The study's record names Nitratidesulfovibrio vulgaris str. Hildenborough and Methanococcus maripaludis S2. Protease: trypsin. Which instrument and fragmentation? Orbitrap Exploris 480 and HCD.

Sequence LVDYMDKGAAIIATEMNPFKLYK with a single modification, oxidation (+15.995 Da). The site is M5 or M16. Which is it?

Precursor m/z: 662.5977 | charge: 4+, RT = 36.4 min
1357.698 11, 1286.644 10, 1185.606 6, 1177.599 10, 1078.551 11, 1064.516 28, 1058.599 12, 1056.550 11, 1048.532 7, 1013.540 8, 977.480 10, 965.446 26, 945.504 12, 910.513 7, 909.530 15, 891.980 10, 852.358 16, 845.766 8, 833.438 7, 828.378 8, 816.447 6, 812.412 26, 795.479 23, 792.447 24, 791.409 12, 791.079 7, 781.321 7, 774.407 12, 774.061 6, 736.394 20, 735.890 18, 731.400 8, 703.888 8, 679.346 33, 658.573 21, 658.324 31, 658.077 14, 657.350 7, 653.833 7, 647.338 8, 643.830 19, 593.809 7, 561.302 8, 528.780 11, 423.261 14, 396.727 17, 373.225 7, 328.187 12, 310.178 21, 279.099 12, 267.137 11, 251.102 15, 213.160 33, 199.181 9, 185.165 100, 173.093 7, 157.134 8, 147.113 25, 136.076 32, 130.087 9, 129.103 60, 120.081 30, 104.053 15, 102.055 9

The site is M16, and the peptide is written LVDYMDKGAAIIATEM(+15.99)NPFKLYK. Putting the modification on M16 matches y10^2 at 643.830, y11^2 at 679.346 and b10 at 1064.516; putting it on M5 does not.

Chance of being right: 0.99
Peak assignments: 102.055 [Imm-E], 104.053 [Imm-M], 120.081 [Imm-F], 129.103 [y1-H2O], 130.087 [y1-NH3], 136.076 [Imm-Y], 147.113 [y1], 173.093 [internal AT], 185.165 [a2], 213.160 [b2], 251.102 [internal DY-CO], 279.099 [internal DY], 310.178 [y2], 328.187 [b3], 373.225 [internal PFK], 423.261 [y3], 528.780 [y8^2], 643.830 [y10^2], 658.324 [precursor-NH3^4], 658.573 [precursor-NH3^4+i], 679.346 [y11^2], 703.888 [y12-CH4SO^2], 735.890 [y12^2], 736.394 [y12^2+i], 774.061 [y20^3], 795.479 [y6], 812.412 [y21^3], 891.980 [y16^2], 909.530 [y7], 1013.540 [y18^2], 1056.550 [y8], 1064.516 [b10], 1177.599 [b11], 1185.606 [y9], 1286.644 [y10], 1357.698 [y11]